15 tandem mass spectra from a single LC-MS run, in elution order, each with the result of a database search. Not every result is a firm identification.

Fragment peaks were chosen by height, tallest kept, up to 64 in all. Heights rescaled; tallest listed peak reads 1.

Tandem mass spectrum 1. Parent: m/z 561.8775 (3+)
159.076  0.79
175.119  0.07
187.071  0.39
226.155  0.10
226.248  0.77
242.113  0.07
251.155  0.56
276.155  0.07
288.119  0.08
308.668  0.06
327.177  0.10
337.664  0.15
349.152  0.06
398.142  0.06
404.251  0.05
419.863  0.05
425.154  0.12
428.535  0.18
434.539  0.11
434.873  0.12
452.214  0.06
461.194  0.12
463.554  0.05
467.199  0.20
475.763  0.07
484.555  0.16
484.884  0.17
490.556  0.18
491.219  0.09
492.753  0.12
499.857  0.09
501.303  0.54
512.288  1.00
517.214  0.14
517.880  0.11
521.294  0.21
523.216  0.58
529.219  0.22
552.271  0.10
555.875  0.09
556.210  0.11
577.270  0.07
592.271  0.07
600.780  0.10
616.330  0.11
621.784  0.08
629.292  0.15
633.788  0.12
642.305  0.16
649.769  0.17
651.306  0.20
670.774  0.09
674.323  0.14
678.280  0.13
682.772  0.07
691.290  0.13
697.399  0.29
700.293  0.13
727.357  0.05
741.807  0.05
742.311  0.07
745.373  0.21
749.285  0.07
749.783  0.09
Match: DATS(+79.97)M(+15.99)GT(+79.97)VEDPKEK
Match probability: 0.98
Could also be: none
Calculated monoisotopic mass: 1682.6148 Da
Explained intensity: 36%
Peak labels:
ion	m/z
y2 +EK	276.155
y3 +K	404.251
y4 +P	501.303
y4++	251.155
y5 +D	616.330
y5++	308.668
y6 +E	745.373
y12++	749.285
y12+++	499.857
b2 +DA	187.071
b3 +T	288.119
y6-H2O	727.357
y9-H3PO4++	492.753
y11-H3PO4++	649.769
y12-H3PO4++	700.293
a2	159.076
p-H3PO4+++	529.219
p-H2O+++	555.875
p-H2O+++ M+1	556.210
y12++ M+1	749.783

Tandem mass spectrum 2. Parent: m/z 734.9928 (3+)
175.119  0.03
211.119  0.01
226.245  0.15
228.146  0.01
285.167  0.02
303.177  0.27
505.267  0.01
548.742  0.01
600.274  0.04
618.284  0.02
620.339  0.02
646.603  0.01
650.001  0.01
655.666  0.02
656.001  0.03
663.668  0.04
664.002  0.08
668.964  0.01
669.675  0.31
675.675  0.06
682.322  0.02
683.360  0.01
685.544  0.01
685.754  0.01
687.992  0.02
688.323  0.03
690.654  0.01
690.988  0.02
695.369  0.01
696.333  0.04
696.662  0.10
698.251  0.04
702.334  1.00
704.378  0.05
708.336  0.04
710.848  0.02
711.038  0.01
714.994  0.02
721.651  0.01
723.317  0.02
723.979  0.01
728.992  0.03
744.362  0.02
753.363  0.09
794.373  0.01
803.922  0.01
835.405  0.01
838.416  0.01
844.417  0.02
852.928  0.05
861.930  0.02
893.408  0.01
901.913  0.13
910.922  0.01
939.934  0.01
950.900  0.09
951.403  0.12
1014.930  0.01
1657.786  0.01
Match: ARS(+79.97)STDIREPARPS(+79.97)TDQR
Match probability: 0.40
Could also be: ARSS(+79.97)TDIREPARPS(+79.97)TDQR, probability 0.25; ARS(+79.97)STDIREPARPST(+79.97)DQR, probability 0.10; ARSS(+79.97)TDIREPARPST(+79.97)DQR, probability 0.10
Same sequence; the site is what is uncertain.
Peak labels (top candidate):
ion	m/z
y1 +R	175.119
y2 +Q	303.177
y12++	753.363
b2 +AR	228.146
b6	698.251
b9++ +IRE	548.742
b16++	950.900
b17++ +Q	1014.930
y2-H2O	285.167
y9-H3PO4++	505.267
y12-H3PO4++	704.378
y12-H2O++	744.362
b2-NH3	211.119
b6-H3PO4	600.274
b16-H3PO4++	901.913
p-H3PO4+++	702.334
p-H2O+++	728.992
b16++ M+1	951.403

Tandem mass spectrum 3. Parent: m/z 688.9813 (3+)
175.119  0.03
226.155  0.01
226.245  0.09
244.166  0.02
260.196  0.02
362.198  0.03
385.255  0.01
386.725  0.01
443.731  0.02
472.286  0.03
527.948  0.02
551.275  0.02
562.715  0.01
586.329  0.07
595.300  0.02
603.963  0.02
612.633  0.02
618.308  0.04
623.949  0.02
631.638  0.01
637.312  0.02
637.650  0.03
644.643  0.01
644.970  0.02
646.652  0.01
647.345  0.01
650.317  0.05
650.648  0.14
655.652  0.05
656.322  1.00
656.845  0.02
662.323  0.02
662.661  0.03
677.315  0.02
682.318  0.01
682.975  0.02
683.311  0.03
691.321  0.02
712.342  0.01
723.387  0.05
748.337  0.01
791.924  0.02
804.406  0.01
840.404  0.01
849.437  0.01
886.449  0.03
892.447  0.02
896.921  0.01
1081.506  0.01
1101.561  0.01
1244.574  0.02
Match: GGS(+79.97)SDNRPISQYHNSPLR
Match probability: 0.80
Could also be: GGSS(+79.97)DNRPISQYHNSPLR, probability 0.10
Same sequence; the site is what is uncertain.
Peak labels (top candidate):
ion	m/z
y1 +R	175.119
y3 +PL	385.255
y4 +S	472.286
y5 +N	586.329
y6 +H	723.387
y6++	362.198
y7 +Y	886.449
y7++	443.731
y9 +SQ	1101.561
y9++	551.275
y15++	892.447
y15+++	595.300
y11-H2O++	647.345
y14-NH3++	840.404
b11-H3PO4	1081.506
b12-H3PO4	1244.574
b13-H3PO4++	691.321
b14-H3PO4++	748.337
b17-H3PO4++	896.921
p-H3PO4+++	656.322
p-H2O+++	682.975
p-NH3+++	683.311

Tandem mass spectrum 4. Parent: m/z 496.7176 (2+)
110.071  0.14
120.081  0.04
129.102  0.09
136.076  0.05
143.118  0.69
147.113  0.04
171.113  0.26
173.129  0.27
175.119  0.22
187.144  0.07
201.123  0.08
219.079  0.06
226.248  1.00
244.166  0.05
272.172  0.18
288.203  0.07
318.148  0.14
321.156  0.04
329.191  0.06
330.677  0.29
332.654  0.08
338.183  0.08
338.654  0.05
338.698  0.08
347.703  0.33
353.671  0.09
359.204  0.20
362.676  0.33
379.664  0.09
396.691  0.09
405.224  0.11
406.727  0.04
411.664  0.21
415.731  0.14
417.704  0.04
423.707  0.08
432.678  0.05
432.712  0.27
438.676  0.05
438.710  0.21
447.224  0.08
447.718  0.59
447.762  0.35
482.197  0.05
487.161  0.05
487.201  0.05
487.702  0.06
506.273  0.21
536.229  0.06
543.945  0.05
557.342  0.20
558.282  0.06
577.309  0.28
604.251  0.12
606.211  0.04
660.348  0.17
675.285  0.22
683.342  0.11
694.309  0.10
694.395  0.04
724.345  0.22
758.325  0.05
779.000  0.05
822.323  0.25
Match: GIM(+15.99)ATFT(+79.97)R
Match probability: 0.85
Could also be: GIM(+15.99)AT(+79.97)FTR, probability 0.10
Same sequence; the site is what is uncertain.
Calculated monoisotopic mass: 991.4198 Da
Explained intensity: 35%
Peak labels (top candidate):
ion	m/z
y1 +R	175.119
y4 +TFT(+79.97)	604.251
y5 +A	675.285
y6 +M(+15.99)	822.323
y6++	411.664
b2 +GI	171.113
b3 +M(+15.99)	318.148
y3-H3PO4	405.224
y4-H3PO4	506.273
y5-H3PO4	577.309
y6-H3PO4	724.345
y6-CH4SO	758.325
y6-H3PO4++	362.676
y6-CH4SO++	379.664
a2	143.118
Imm-F	120.081

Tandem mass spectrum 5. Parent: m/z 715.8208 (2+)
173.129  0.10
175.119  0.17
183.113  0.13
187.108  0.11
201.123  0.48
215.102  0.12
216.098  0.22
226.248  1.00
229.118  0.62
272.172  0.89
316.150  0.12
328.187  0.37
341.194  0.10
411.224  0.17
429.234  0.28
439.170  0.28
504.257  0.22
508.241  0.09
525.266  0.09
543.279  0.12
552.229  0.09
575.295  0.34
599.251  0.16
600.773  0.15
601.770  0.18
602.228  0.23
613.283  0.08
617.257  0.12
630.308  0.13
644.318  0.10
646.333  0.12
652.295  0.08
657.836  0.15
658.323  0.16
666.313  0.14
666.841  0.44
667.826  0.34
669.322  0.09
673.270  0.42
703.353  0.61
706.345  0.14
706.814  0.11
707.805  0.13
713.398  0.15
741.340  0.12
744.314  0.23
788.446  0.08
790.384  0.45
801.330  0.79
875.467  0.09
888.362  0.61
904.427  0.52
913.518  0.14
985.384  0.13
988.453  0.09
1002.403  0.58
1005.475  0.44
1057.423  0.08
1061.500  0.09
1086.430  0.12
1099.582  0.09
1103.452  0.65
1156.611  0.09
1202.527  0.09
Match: LDVTNSGAAYS(+79.97)PR
Match probability: 0.98
Could also be: none
Calculated monoisotopic mass: 1429.6239 Da
Explained intensity: 73%
Peak labels:
ion	m/z
y1 +R	175.119
y2 +P	272.172
y3 +S(+79.97)	439.170
y4 +Y	602.228
y5 +A	673.270
y6 +A	744.314
y7 +G	801.330
y8 +S	888.362
y9 +N	1002.403
y10 +T	1103.452
y10++	552.229
y11 +V	1202.527
y11++	601.770
b2 +LD	229.118
b3 +V	328.187
b4 +T	429.234
b5 +N	543.279
b6 +S	630.308
y3-H3PO4	341.194
y4-H3PO4	504.257
y5-H3PO4	575.295
y6-H3PO4	646.333
y7-H3PO4	703.353
y8-H3PO4	790.384
y9-H3PO4	904.427
y9-NH3	985.384
y10-H3PO4	1005.475
y10-NH3	1086.430
b4-H2O	411.224
b5-H2O	525.266
b6-NH3	613.283
b7-H2O	669.322
b8-NH3	741.340
b11-H3PO4	1061.500
a2	201.123
p-H2O++	706.814
internal-DV-CO	187.108
internal-DV	215.102
internal-TN	216.098
internal-DVT	316.150

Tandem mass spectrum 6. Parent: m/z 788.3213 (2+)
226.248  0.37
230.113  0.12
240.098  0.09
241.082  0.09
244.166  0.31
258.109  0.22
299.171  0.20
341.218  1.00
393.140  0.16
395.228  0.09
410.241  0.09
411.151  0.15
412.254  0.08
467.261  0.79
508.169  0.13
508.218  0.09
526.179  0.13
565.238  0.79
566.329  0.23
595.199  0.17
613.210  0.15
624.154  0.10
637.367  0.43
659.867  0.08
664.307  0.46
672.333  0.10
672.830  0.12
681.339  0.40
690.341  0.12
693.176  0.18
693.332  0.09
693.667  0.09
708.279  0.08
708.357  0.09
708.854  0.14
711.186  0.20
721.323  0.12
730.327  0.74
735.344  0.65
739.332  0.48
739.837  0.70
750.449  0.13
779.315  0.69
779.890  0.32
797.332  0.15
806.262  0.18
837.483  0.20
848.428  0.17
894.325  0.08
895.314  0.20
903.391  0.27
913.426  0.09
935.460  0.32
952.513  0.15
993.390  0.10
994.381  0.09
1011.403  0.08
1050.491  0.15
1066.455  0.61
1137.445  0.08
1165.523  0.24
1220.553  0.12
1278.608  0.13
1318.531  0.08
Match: QES(+79.97)TDSLAVGS(+79.97)PPK
Match probability: 0.85
Could also be: QEST(+79.97)DSLAVGS(+79.97)PPK, probability 0.15
Same sequence; the site is what is uncertain.
Calculated monoisotopic mass: 1574.6267 Da
Explained intensity: 62%
Species: Arabidopsis thaliana
Peak labels (top candidate):
ion	m/z
y2 +PK	244.166
y3 +P	341.218
y4 +S(+79.97)	508.218
y5 +G	565.238
y6 +V	664.307
y7 +A	735.344
y8 +L	848.428
y9 +S	935.460
y10 +D	1050.491
y12 +S(+79.97)T	1318.531
b2 +QE	258.109
b9	1011.403
y4-H3PO4	410.241
y5-H3PO4	467.261
y6-H3PO4	566.329
y7-H3PO4	637.367
y8-H3PO4	750.449
y9-H3PO4	837.483
y10-H3PO4	952.513
y12-H3PO4	1220.553
b2-H2O	240.098
b2-NH3	241.082
b5-NH3	624.154
b6-NH3	711.186
b8-H2O	894.325
b8-NH3	895.314
b9-H3PO4	913.426
b9-H2O	993.390
b9-NH3	994.381
b11-H3PO4	1137.445
a2	230.113
p-H3PO4++	739.332
p-H2O++	779.315
p-H3PO4++ M+1	739.837

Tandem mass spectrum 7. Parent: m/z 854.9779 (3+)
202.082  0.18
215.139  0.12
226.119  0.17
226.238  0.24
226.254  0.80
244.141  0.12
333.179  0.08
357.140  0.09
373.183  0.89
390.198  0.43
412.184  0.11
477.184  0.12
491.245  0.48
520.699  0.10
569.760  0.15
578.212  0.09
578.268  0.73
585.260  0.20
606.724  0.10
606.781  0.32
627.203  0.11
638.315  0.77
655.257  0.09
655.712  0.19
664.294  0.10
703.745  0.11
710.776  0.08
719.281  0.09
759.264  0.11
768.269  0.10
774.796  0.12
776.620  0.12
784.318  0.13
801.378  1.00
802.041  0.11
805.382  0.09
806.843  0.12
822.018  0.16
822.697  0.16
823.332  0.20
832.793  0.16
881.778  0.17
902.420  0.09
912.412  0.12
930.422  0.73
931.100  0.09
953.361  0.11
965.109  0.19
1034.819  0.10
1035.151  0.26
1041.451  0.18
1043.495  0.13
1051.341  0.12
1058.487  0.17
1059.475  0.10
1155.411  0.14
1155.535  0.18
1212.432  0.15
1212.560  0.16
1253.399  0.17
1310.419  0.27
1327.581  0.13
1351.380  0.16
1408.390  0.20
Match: RSEPDS(+79.97)DS(+79.97)DSDGPQEYFTGGEK
Match probability: 0.95
Could also be: none
Calculated monoisotopic mass: 2561.9109 Da
Explained intensity: 65%
Peak labels:
ion	m/z
y3 +GEK	333.179
y4 +G	390.198
y5 +T	491.245
y6 +F	638.315
y7 +Y	801.378
y8 +E	930.422
y9 +Q	1058.487
y10 +P	1155.535
y10++	578.268
y11 +G	1212.560
y11++	606.781
y12 +D	1327.581
y12++	664.294
b2 +RS	244.141
b3 +E	373.183
b5 +PD	585.260
b11	1351.380
b12 +G	1408.390
b15++ +PQE	881.778
y8-H2O	912.412
y9-NH3	1041.451
y10-NH3++	569.760
b9-H3PO4	1051.341
b11-H3PO4	1253.399
b11-H3PO4++	627.203
b12-H3PO4	1310.419
b12-H3PO4++	655.712
b14-H3PO4++	768.269
b15-H3PO4++	832.793
internal-PQ	226.119
internal-SDGP	357.140
internal-GPQE	412.184

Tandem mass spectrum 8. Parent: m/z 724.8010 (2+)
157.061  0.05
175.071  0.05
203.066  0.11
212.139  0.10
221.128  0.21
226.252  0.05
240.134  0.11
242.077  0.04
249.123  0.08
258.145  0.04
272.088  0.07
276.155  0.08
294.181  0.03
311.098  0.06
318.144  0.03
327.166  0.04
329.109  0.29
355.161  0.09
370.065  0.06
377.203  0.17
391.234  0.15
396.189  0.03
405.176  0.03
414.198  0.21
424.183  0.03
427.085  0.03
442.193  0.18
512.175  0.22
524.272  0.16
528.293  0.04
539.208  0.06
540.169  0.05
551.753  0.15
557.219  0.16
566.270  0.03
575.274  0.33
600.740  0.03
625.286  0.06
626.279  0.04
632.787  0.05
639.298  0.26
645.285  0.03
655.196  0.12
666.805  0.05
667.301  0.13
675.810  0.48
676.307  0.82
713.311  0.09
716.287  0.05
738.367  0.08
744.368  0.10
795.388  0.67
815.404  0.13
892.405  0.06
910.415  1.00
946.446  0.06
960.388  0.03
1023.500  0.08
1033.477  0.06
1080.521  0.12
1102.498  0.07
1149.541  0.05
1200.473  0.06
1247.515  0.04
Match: TFS(+79.97)SMASEHPFK
Match probability: 0.95
Could also be: none
Calculated monoisotopic mass: 1447.5843 Da
Explained intensity: 22%
Peak labels:
ion	m/z
y2 +FK	294.181
y3 +P	391.234
y4 +H	528.293
y6 +SE	744.368
y7 +A	815.404
y8 +M	946.446
y9 +S	1033.477
y10 +S(+79.97)	1200.473
y10++	600.740
b2 +TF	249.123
y10-H3PO4	1102.498
y10-H3PO4++	551.753
y11-H3PO4++	625.286
b3-H3PO4	318.144
b4-H3PO4	405.176
b9-H3PO4	960.388
a2	221.128
p-H3PO4++	675.810
p-NH3++	716.287

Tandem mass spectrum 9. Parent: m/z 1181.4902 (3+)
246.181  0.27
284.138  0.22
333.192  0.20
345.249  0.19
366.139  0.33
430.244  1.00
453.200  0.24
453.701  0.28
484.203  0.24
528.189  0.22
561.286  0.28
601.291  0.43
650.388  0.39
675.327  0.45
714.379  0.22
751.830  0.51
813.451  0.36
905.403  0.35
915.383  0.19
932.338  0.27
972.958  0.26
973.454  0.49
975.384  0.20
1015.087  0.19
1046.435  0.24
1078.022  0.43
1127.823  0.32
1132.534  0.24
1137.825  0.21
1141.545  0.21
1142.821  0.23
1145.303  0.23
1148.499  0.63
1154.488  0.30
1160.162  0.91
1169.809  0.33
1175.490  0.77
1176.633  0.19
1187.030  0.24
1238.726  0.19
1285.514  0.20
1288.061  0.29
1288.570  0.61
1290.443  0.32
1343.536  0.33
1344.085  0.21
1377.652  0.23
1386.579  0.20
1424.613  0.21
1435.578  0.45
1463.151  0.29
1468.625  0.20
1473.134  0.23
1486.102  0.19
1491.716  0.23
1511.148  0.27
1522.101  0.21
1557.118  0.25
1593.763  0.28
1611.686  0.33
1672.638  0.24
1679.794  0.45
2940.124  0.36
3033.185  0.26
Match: GTM(+15.99)SESSC(+57.02)GGGHGS(+79.97)PIHQSTGGPYNNTINMPWK
Match probability: 0.75
Could also be: GTM(+15.99)SESS(+79.97)C(+57.02)GGGHGSPIHQSTGGPYNNTINMPWK, probability 0.05
Same sequence; the site is what is uncertain.
Peak labels (top candidate):
ion	m/z
y2 +WK	333.192
y3 +P	430.244
y4 +M	561.286
y5 +N	675.327
y11	1377.652
y13 +GG	1491.716
y15 +ST	1679.794
y17++ +HQ	972.958
y19++ +PI	1078.022
y25++	1344.085
y28++ +SSC(+57.02)	1511.148
b18++	932.338
b30++	1557.118
b14-H3PO4	1290.443
p-CH4SO+++	1160.162
p-H2O+++	1175.490
y17++ M+1	973.454

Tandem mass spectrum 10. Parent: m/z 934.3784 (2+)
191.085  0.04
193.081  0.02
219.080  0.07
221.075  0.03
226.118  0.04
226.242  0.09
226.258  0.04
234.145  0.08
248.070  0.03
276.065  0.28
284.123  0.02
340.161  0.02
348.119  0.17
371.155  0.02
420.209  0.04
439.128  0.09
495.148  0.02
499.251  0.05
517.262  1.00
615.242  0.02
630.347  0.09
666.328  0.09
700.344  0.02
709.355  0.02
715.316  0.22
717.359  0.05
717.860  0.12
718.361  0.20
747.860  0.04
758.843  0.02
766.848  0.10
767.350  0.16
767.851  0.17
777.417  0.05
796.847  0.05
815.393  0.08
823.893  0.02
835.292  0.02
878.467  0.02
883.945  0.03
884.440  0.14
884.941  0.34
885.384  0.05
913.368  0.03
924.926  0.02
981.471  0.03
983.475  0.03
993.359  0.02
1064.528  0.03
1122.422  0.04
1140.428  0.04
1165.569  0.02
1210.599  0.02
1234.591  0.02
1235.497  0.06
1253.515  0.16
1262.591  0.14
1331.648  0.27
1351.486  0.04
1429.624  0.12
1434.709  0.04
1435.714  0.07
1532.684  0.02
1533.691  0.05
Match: DC(+57.02)YPS(+79.97)TEGTFIPGESK
Match probability: 0.90
Could also be: DC(+57.02)YPST(+79.97)EGTFIPGESK, probability 0.05
Same sequence; the site is what is uncertain.
Calculated monoisotopic mass: 1866.7383 Da
Explained intensity: 54%
Peak labels (top candidate):
ion	m/z
y2 +SK	234.145
y4 +GE	420.209
y5 +P	517.262
y6 +I	630.347
y7 +F	777.417
y8 +T	878.467
y10 +EG	1064.528
y11 +T	1165.569
y13 +PS(+79.97)	1429.624
y13++	715.316
y14++ +Y	796.847
b2 +DC(+57.02)	276.065
b3 +Y	439.128
b11	1351.486
y5-H2O	499.251
y12-H3PO4	1234.591
y13-H3PO4	1331.648
y13-H3PO4++	666.328
y14-H3PO4++	747.860
b7-H3PO4	835.292
b9-H3PO4	993.359
b10-H3PO4	1140.428
b11-H3PO4	1253.515
a2	248.070
p-H3PO4++	885.384
internal-PGE	284.123
internal-PGES	371.155
internal-PS(+79.97)TE	495.148

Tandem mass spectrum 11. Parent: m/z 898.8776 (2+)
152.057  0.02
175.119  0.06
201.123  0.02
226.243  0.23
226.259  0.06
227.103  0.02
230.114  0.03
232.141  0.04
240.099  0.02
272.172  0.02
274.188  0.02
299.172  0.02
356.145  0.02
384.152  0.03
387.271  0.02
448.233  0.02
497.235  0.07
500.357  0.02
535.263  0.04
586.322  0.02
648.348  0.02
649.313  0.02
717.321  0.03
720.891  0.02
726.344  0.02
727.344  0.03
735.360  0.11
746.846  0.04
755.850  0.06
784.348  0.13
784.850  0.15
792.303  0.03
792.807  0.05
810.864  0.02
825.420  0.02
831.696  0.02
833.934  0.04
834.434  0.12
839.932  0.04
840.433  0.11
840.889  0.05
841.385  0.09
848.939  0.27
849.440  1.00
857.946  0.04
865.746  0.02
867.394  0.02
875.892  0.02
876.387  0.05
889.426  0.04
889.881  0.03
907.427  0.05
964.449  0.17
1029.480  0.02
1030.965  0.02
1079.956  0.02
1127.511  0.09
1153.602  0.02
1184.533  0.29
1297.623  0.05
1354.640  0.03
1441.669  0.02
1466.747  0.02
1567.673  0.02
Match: TSS(+79.97)SGIGYGGSDISSWR
Match probability: 0.70
Could also be: TSSS(+79.97)GIGYGGSDISSWR, probability 0.10; TS(+79.97)SSGIGYGGSDISSWR, probability 0.10; T(+79.97)SSSGIGYGGSDISSWR, probability 0.05
Same sequence; the site is what is uncertain.
Peak labels (top candidate):
ion	m/z
y1 +R	175.119
y3 +SW	448.233
y4 +S	535.263
y5 +I	648.348
y8 +GSD	907.427
y9 +G	964.449
y10 +Y	1127.511
y11 +G	1184.533
y12 +I	1297.623
y12++	649.313
y13 +G	1354.640
y14 +S	1441.669
y15-H3PO4++	755.850
p-H2O++	889.881

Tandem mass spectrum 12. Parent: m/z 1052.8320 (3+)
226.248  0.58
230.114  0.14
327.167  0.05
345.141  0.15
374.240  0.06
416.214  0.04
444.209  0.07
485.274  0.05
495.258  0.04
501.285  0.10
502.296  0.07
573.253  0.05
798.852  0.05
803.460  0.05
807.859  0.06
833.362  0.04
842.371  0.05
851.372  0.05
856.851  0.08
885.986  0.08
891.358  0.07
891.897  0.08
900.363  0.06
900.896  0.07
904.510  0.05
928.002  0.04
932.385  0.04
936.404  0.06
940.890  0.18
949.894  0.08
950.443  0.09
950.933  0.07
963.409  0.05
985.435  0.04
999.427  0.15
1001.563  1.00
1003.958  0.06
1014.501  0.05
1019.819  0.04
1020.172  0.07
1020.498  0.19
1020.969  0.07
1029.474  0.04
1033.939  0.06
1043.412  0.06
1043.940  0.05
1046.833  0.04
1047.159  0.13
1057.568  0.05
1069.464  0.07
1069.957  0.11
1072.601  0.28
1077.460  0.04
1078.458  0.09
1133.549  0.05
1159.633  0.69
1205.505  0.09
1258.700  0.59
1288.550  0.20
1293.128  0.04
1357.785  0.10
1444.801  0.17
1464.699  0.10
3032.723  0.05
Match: TQDVEM(+15.99)KDNQT(+79.97)PTQSVVSAPTSTLQNLK
Match probability: 0.99
Could also be: none
Calculated monoisotopic mass: 3155.4694 Da
Explained intensity: 72%
Peak labels:
ion	m/z
y3 +NLK	374.240
y4 +Q	502.296
y7 +STL	803.460
y8 +T	904.510
y9 +P	1001.563
y9++	501.285
y10 +A	1072.601
y11 +S	1159.633
y12 +V	1258.700
y14 +SV	1444.801
y17++ +PTQ	885.986
b2 +TQ	230.114
b3 +D	345.141
b4 +V	444.209
b5 +E	573.253
b8 +M(+15.99)KD	963.409
b9 +N	1077.460
b10 +Q	1205.505
b14++	856.851
b15++ +S	900.363
b16++ +V	949.894
b17++ +V	999.427
b19++ +SA	1078.458
y4-NH3	485.274
b11-H3PO4	1288.550
b14-H3PO4++	807.859
b15-H3PO4++	851.372
b15-H2O++	891.358
b16-H2O++	940.890
b17-H3PO4++	950.443
b18-H2O++	1033.939
b19-H3PO4++	1029.474
b19-H2O++	1069.464
b19-NH3++	1069.957
a4	416.214
p-H3PO4+++	1020.172
p-H2O+++	1046.833
p-NH3+++	1047.159
internal-PTQ	327.167

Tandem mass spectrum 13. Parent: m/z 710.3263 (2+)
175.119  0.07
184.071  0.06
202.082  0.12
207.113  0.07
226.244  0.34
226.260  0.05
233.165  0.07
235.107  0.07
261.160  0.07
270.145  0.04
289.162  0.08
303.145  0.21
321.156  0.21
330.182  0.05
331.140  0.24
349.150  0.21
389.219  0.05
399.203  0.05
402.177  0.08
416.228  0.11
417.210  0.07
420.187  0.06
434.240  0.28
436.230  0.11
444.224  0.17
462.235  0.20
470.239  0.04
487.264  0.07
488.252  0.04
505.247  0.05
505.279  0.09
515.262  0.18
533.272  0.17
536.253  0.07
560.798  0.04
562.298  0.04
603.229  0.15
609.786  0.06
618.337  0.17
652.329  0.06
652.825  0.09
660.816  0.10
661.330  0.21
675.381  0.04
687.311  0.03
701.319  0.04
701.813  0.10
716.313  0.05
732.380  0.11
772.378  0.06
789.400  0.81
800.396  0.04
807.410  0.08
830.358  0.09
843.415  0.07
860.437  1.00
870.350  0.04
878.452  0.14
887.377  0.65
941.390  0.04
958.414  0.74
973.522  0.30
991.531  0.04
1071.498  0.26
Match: GGSFLAGNLS(+79.97)FNR
Match probability: 0.99
Could also be: none
Calculated monoisotopic mass: 1418.6344 Da
Explained intensity: 81%
Peak labels:
ion	m/z
y1 +R	175.119
y2 +N	289.162
y3 +F	436.230
y4 +S(+79.97)	603.229
y5 +L	716.313
y6 +N	830.358
y7 +G	887.377
y8 +A	958.414
y9 +L	1071.498
y9++	536.253
y10++ +F	609.786
b3 +GGS	202.082
b4 +F	349.150
b5 +L	462.235
b6 +A	533.272
y4-H3PO4	505.247
y5-H3PO4	618.337
y6-H3PO4	732.380
y7-H3PO4	789.400
y7-NH3	870.350
y8-H3PO4	860.437
y8-NH3	941.390
y9-H3PO4	973.522
y9-H3PO4++	487.264
y10-H3PO4++	560.798
b3-H2O	184.071
b4-H2O	331.140
b5-H2O	444.224
b6-H2O	515.262
b8-NH3	687.311
b9-NH3	800.396
a4	321.156
a5	434.240
a6	505.279
p-H3PO4++	661.330
p-H2O++	701.319
p-NH3++	701.813
internal-SF-CO	207.113
internal-FL-CO	233.165
internal-SF	235.107
internal-FL	261.160
internal-FLAG	389.219

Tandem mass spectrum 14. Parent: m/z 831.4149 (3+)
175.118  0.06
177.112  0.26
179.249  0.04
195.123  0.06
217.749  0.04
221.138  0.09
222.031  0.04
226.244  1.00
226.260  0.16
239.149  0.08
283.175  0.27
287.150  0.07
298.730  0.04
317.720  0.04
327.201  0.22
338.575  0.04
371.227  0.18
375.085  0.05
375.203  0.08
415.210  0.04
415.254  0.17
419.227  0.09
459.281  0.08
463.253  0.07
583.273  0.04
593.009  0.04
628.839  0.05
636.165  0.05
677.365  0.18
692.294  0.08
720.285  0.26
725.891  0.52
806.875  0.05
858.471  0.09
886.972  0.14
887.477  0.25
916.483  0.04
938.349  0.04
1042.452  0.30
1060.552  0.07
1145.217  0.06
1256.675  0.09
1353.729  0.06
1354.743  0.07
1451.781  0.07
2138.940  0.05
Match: (-17.03)-QRS(+79.97)WVPPQPPPVAMAEAVEAIR
Match probability: 0.90
Could also be: none
Calculated monoisotopic mass: 2491.2083 Da
Explained intensity: 38%
Species: Arabidopsis thaliana
Peak labels:
ion	m/z
y1 +R	175.118
y8	858.471
y10 +AM	1060.552
y12 +PV	1256.675
y12++	628.839
y13 +P	1353.729
y13++	677.365
y14++ +P	725.891
y17++ +PPQ	886.972
b5	720.285
b8 +PPQ	1042.452
a5	692.294
y17++ M+1	887.477
y13 M+1	1354.743

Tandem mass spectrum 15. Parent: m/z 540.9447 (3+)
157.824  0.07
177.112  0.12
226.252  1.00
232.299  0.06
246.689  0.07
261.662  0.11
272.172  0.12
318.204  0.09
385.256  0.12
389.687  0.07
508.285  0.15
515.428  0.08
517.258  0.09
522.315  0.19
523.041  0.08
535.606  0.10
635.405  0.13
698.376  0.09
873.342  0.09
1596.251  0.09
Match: KDSFS(+79.97)DLLLHLPR
Match probability: 0.55
Could also be: KDS(+79.97)FSDLLLHLPR, probability 0.35
Same sequence; the site is what is uncertain.
Peak labels (top candidate):
ion	m/z
y2 +PR	272.172
y3 +L	385.256
y4 +H	522.315
y4++	261.662
y5 +L	635.405
y5++	318.204
b7	873.342
p-H3PO4+++	508.285

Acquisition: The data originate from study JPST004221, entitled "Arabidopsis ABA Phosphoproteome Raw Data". Sample origin: Arabidopsis thaliana. Protein digestion was performed with trypsin. Run on Q Exactive, fragmented with HCD.